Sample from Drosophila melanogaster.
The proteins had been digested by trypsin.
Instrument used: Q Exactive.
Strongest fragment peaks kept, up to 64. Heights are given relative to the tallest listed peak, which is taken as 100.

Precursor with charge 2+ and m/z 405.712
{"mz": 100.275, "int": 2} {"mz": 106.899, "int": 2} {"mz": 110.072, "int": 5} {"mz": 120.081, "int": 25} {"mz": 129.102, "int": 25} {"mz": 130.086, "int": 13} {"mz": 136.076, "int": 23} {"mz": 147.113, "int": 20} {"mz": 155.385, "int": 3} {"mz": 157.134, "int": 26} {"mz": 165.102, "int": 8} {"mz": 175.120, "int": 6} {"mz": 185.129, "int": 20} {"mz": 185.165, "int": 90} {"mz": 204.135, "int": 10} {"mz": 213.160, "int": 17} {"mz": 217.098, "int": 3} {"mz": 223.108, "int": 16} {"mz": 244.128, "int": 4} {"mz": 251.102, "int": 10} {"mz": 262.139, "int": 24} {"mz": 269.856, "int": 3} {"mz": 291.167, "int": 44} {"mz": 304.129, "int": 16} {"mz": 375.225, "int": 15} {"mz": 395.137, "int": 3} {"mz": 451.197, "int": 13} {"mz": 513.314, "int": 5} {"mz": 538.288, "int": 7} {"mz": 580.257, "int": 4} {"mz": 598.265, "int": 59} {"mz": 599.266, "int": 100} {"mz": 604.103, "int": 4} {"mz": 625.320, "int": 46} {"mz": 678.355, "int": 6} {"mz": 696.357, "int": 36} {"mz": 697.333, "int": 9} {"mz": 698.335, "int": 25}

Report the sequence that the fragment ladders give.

In neutral form, the 2+ precursor at m/z 405.712 has a mass of 809.409 Da.

y series | from C-terminus | start H2O + H+ (19.018):
y1 147.113: +128.095 = K
y2 204.135: +57.022 = G
y3 291.167: +87.032 = S
y4 451.197: +160.030 = C(+57.02)
y5 598.265: +147.068 = F
y6 697.333: +99.068 = V
Between the last y ion and the whole peptide (MH+): 113.08 = L/I

matched_peptide = LVFC(+57.02)SGK; calculated_mass = 809.411 Da. The ladders do not distinguish L from I.

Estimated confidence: 99%
Assignments: 147.113 (y1); 204.135 (y2); 291.167 (y3); 451.197 (y4); 598.265 (y5); 697.333 (y6); 213.160 (b2); 129.102 (y1-H2O); 130.086 (y1-NH3); 217.098 (y4-H2O²⁺); 580.257 (y5-H2O); 185.165 (a2); 395.137 (FC(+57.02)S internal); 120.081 (immonium F)
Looks chimeric with: LASYLDK, charge 2, m/z 405.22; its peaks: 185.129 (b2); 262.139 (y2); 375.225 (y3); 538.288 (y4); 625.320 (y5); 696.357 (y6)